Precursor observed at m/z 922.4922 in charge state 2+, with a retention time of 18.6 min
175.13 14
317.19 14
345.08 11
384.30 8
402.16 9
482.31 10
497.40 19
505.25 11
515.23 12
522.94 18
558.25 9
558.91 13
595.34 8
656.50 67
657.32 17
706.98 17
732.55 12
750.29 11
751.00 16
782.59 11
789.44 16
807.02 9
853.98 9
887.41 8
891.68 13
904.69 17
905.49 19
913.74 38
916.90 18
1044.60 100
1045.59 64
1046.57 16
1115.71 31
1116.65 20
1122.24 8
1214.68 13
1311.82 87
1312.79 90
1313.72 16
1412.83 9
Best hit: SSGLSTPVAPSAGHLAHVR (very strong)
Modifications: none; Monoisotopic mass: 1842.9700 Da; Precursor error: -0.1 ppm; Bond coverage: 11 of 18; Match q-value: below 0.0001; From protein: KN motif and ankyrin repeat domain-containing protein 2 (Kank2, Q8BX02); Location: 173-191; Protein's organism: Mus musculus; Observed mass: 1842.970 Da
Fragment annotation:
y10 1044.60
y13 M+1 1312.79
y13 1311.82
y13^2+ 656.50
y10 M+1 1045.59
p-H2O^2+ 913.74
y11 1115.71
y11 M+1 1116.65
y10^2+ 522.94
y14^2+ 706.98
y7 789.44
b2 or y1 175.13
a4 317.19
y12 1214.68
b6-H2O 515.23
y6 732.55
a6 505.25
b4 345.08
y4 482.31
y14 1412.83
y11^2+ 558.25
y16^2+ 807.02
y5 595.34

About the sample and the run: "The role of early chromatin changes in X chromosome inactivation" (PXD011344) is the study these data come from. Biological source: Mus musculus. Sample details: strain: TX1072 female embryonic stem cell line or derived clone; material: embryonic stem cell nuclear extract; extract: anti-FLAG immunoprecipitation, on-bead digest. For digestion, trypsin was used. Mass spectrometer: Orbitrap Fusion. Fragmentation method: HCD. Low-resolution MS/MS; allow 0.5 m/z on fragment masses.